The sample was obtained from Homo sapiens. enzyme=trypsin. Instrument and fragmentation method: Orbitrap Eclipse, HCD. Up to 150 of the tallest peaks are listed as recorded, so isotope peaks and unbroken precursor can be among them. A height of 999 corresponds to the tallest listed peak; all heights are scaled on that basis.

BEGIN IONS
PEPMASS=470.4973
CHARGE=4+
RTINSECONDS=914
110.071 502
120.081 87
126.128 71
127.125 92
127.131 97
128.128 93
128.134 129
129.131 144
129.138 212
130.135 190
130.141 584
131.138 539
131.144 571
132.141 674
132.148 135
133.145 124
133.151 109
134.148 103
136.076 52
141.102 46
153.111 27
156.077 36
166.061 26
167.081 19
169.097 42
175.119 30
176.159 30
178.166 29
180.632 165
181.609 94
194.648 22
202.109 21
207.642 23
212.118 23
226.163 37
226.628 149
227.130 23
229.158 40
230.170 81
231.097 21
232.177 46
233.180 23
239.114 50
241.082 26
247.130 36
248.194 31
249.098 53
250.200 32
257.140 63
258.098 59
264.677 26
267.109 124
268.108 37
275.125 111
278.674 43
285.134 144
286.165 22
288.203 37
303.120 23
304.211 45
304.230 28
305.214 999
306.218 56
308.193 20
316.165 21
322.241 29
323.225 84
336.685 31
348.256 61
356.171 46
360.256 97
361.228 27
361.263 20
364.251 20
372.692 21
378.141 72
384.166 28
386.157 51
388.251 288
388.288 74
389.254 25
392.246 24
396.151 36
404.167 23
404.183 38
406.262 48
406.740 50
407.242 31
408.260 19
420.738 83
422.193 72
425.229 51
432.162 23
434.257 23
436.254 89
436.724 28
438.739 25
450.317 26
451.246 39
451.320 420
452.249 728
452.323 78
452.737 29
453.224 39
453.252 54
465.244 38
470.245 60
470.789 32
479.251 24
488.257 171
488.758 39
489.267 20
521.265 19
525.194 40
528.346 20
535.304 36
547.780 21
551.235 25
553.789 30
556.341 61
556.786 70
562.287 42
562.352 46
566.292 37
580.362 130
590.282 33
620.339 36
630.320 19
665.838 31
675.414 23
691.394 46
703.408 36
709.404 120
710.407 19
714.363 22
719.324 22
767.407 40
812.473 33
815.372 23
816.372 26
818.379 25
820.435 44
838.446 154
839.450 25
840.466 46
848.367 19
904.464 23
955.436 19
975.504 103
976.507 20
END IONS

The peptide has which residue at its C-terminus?
That is lysine (K).

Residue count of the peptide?
Length: 10 residues.

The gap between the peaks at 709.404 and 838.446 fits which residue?
Gap of 129.042 observed, consistent with residue mass 129.043 for glutamate (E).

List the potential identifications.
[TMTpro]-M[Oxidation]PAFHHEEEK[TMTpro]
Assignment confidence: 0.99

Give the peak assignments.
110.07 imm(H)
120.08 imm(F)
126.13 reporter
127.13 reporter
127.13 reporter
128.13 reporter
128.13 reporter
129.13 reporter
129.14 reporter
130.14 reporter
130.14 reporter
131.14 reporter
131.14 reporter
132.14 reporter
132.15 reporter
133.15 reporter
133.15 reporter
134.15 reporter
226.16 y1++
305.21 whole tag
306.22 whole tag isotope
316.17 PAF internal
356.17 AFH internal
378.14 HEE-H2O internal
386.16 HHE-H2O internal
396.15 HEE internal
404.17 HHE internal
422.19 FHH internal
451.32 y1+
452.25 b1+
452.32 y1+ isotope
452.74 b5++
453.22 PAFH internal
479.25 y5-H2O++
488.26 y5++
488.76 y5++ isotope
521.27 b6++
525.19 HEEE internal
547.78 y6-H2O++
551.24 FHHE internal
556.34 b3-CH4SO+
556.79 y6++
562.35 y2-H2O+
580.36 y2+
590.28 PAFHH internal
620.34 b3+
630.32 y7++
665.84 y8++
691.39 y3-H2O+
703.41 b4-CH4SO+
709.40 y3+
710.41 y3+ isotope
714.36 y9++
719.32 PAFHHE internal
767.41 b4+
820.44 y4-H2O+
838.45 y4+
839.45 y4+ isotope
840.47 b5-CH4SO+
904.46 b5+
975.50 y5+
976.51 y5+ isotope

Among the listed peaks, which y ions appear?
y1, y2, y3, y4, y5, y6, y7, y8 and y9.